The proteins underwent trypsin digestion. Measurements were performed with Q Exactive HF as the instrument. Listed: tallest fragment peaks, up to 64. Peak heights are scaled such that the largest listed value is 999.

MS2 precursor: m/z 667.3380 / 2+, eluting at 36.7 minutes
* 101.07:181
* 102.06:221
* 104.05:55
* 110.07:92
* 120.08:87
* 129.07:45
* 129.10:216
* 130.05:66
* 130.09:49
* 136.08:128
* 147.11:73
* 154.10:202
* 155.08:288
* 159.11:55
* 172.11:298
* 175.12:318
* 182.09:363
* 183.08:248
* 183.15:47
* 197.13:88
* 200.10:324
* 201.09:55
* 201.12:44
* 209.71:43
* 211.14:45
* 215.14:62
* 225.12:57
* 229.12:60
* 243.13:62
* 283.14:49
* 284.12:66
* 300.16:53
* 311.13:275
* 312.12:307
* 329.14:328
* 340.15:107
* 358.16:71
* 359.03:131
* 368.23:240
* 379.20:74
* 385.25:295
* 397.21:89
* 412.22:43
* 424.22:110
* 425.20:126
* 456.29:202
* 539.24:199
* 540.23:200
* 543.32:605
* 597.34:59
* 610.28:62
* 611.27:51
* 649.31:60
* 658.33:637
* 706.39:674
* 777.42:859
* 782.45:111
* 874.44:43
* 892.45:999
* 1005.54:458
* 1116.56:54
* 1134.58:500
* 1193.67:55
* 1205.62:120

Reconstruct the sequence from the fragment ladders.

The 2+ precursor at m/z 667.3380 corresponds to a neutral mass of 1332.661 Da.

For the y series, read from the C-terminus and start from water plus a proton (19.018):
y1 175.12: +156.10 = R
y3 385.25: +210.13 = a gap that could be L/I + P
y4 456.29: +71.04 = A
y5 543.32: +87.03 = S
y6 706.39: +163.07 = Y
y7 777.42: +71.03 = A
y8 892.45: +115.03 = D
y9 1005.54: +113.09 = L/I
y10 1134.58: +129.04 = E
y11 1205.62: +71.04 = A
Remaining mass between the last y ion and MH+: 128.05 = Q

The b-ion series, read from the N-terminus, with a start of 1.007 (one proton):
b2 200.10: +199.09 = a gap that could be A + Q
b3 329.14: +129.04 = E

Sequence with mass gaps: QAELDAYSA{210.13}R. Read L as L or I.

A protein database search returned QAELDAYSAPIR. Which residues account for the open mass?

210.13: PI, 210.137 by calculation
Total: 1332.667 Da calculated, 1332.661 Da from the precursor.

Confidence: 99%
Labelled peaks: a1 101.07, E immonium 102.06, Y immonium 136.08, a2 172.11, y1 175.12, b2-H2O 182.09, b2-NH3 183.08, internal PI-CO 183.15, b2 200.10, internal AE 201.09, internal LD-CO 201.12, internal PI 211.14, internal EL-CO 215.14, internal EL-H2O 225.12, internal LD 229.12, internal EL 243.13, internal LDA 300.16, b3-H2O 311.13, b3-NH3 312.12, b3 329.14, internal ELD-H2O 340.15, internal ELD 358.16, y3-NH3 368.23, y3 385.25, b4-H2O 424.22, b4-NH3 425.20, y4 456.29, b5-H2O 539.24, b5-NH3 540.23, y5 543.32, b6-H2O 610.28, b6-NH3 611.27, prec-H2O 2+ 658.33, y6 706.39, y7 777.42, y8-H2O 874.44, y8 892.45, y9 1005.54, y10-H2O 1116.56, y10 1134.58, y11 1205.62